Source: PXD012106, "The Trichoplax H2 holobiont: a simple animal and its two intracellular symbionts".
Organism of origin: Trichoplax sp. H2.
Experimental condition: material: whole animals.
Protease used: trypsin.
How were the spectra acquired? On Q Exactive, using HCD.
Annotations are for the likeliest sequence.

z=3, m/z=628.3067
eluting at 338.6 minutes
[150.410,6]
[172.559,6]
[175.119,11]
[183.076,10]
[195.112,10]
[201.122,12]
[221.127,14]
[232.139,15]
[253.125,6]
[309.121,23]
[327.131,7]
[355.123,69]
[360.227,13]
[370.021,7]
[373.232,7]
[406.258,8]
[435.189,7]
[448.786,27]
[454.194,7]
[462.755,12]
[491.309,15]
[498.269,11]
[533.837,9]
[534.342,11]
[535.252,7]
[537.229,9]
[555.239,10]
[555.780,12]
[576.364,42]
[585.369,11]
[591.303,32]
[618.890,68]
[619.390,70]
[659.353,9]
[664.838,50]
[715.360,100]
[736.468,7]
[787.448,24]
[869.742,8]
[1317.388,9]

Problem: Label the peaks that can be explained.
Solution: 715.360 = y13++, 355.123 = b4, 664.838 = y12++, 591.303 = y11++, 787.448 = y7, 232.139 = y2, 462.755 = y8++, 201.122 = internal VT, 555.780 = y10++, 498.269 = y9++, 175.119 = y1, 183.076 = b2, 555.239 = b6, 537.229 = b6-H2O, 659.353 = y6, 454.194 = b5, 327.131 = a4, 435.189 = internal TFAD

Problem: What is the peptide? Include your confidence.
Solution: [Gln->pyro-Glu]-QAGDVTFADAHKQLGEGR 0.99